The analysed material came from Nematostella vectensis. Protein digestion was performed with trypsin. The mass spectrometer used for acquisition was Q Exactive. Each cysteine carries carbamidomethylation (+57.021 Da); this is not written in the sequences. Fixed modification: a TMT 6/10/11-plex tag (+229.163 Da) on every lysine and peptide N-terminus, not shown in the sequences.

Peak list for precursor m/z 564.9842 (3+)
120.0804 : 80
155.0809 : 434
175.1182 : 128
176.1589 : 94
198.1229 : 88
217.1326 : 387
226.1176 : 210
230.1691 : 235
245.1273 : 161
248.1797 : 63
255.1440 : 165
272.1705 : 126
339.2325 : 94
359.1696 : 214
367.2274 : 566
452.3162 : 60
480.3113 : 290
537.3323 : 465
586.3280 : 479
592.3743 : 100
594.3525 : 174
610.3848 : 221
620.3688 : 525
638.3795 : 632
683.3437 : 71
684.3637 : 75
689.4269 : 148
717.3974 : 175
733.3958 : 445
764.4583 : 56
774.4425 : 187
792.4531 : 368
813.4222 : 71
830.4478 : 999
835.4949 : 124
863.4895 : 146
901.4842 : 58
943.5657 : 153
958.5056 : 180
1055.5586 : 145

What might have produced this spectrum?
HLGTPGAPFNISPR 99%

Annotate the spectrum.
830.4478: y7
638.3795: b4
367.2274: b1
620.3688: b4-H2O
586.3280: y5
537.3323: b3
733.3958: y6
155.0809: internal PG
217.1326: internal PF-CO
792.4531: b6
480.3113: b2
230.1691: cleaved tag
610.3848: a4
359.1696: internal PFN
226.1176: internal PGA
774.4425: b6-H2O
958.5056: y9
255.1440: y2-NH3
245.1273: internal PF
863.4895: b7
1055.5586: y10
175.1182: y1
272.1705: y2
835.4949: a7
339.2325: a1
120.0804: immonium F
813.4222: y7-NH3
452.3162: a2
901.4842: y8
764.4583: a6

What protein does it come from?
C2 domain-containing protein (NEMVEDRAFT_v1g170650, A7SHC3), residues 165 to 178.

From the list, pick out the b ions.
b1, b2, b3, b4, b6 and b7.